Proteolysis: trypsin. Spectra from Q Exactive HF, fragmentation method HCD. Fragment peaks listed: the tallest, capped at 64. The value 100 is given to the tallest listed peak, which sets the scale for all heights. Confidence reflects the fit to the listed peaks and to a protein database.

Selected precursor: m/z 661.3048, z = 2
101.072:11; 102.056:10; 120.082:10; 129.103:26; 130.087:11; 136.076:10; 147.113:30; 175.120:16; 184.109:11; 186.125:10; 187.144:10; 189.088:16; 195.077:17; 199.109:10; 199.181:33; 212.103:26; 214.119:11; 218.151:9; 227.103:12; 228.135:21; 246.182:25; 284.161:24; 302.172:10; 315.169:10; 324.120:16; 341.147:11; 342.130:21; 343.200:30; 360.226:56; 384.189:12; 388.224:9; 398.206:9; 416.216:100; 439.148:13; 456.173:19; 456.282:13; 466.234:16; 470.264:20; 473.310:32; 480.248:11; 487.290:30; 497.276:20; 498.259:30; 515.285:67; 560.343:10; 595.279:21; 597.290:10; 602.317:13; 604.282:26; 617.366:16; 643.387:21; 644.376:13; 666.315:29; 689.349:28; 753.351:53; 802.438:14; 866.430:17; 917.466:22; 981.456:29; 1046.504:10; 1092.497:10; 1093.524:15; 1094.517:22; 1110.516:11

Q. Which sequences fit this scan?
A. NPEDLSAETM[Oxidation]AK
Estimated probability: 0.99

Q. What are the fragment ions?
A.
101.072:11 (n/a); 102.056:10 (imm. E); 120.082:10 (n/a); 129.103:26 (y1-H2O); 130.087:11 (y1-NH3); 136.076:10 (n/a); 147.113:30 (y1); 175.120:16 (n/a); 184.109:11 (a2); 186.125:10 (n/a); 187.144:10 (n/a); 189.088:16 (n/a); 195.077:17 (b2-NH3); 199.109:10 (n/a); 199.181:33 (n/a); 212.103:26 (b2); 214.119:11 (n/a); 218.151:9 (y2); 227.103:12 (n/a); 228.135:21 (n/a); 246.182:25 (n/a); 284.161:24 (n/a); 302.172:10 (n/a); 315.169:10 (n/a); 324.120:16 (b3-NH3); 341.147:11 (b3); 342.130:21 (int PED); 343.200:30 (n/a); 360.226:56 (n/a); 384.189:12 (n/a); 388.224:9 (n/a); 398.206:9 (n/a); 416.216:100 (n/a); 439.148:13 (b4-NH3); 456.173:19 (b4); 456.282:13 (n/a); 466.234:16 (y4); 470.264:20 (n/a); 473.310:32 (n/a); 480.248:11 (n/a); 487.290:30 (n/a); 497.276:20 (n/a); 498.259:30 (n/a); 515.285:67 (n/a); 560.343:10 (n/a); 595.279:21 (y5); 597.290:10 (n/a); 602.317:13 (y6-CH4SO); 604.282:26 (y11++); 617.366:16 (n/a); 643.387:21 (n/a); 644.376:13 (n/a); 666.315:29 (y6); 689.349:28 (y7-CH4SO); 753.351:53 (y7); 802.438:14 (y8-CH4SO); 866.430:17 (y8); 917.466:22 (y9-CH4SO); 981.456:29 (y9); 1046.504:10 (y10-CH4SO); 1092.497:10 (y10-H2O); 1093.524:15 (n/a); 1094.517:22 (n/a); 1110.516:11 (y10)

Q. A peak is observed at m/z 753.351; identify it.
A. mz=753.351; ion=y7; description=the last 7 residues (SAETMAK), charge 1+

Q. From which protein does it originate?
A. Protein phosphatase methylesterase 1 (PPME1, Q9Y570), residues 122 to 133.

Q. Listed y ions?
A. y1, y2, y4, y5, y6, y7, y8, y9, y10 and y11.